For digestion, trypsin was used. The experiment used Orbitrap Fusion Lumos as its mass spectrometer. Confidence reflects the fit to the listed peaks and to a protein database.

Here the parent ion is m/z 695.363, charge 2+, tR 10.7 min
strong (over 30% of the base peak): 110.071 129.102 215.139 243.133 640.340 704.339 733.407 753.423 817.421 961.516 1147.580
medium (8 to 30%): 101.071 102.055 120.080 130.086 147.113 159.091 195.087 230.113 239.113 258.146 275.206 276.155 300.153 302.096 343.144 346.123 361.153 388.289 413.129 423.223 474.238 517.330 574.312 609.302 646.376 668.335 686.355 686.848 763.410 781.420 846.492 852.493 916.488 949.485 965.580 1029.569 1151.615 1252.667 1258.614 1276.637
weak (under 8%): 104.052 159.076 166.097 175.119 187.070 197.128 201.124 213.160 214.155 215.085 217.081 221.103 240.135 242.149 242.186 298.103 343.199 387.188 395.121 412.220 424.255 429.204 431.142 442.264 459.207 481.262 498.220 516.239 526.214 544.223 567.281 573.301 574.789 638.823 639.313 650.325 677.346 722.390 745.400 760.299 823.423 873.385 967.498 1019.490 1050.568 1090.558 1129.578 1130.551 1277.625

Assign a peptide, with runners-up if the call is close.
{"HTTNLTLWFEK": "near certain, 99%"}

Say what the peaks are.
102.06 (imm(E)), 110.07 (imm(H)), 120.08 (imm(F)), 129.10 (y1-18), 130.09 (y1-17), 147.11 (y1), 159.09 (imm(W)), 221.10 (b2-18), 239.11 (b2), 258.15 (y2-18), 276.16 (y2), 412.22 (y6^2), 423.22 (y3), 442.26 (int. NLTL), 567.28 (b5), 609.30 (y4), 640.34 (a6), 650.33 (b6-18), 668.34 (b6), 686.36 (parent-18^2), 686.85 (parent-17^2), 722.39 (y5), 753.42 (a7), 763.41 (b7-18), 781.42 (b7), 949.49 (b8-18), 967.50 (b8), 1050.57 (y8), 1151.62 (y9), 1252.67 (y10)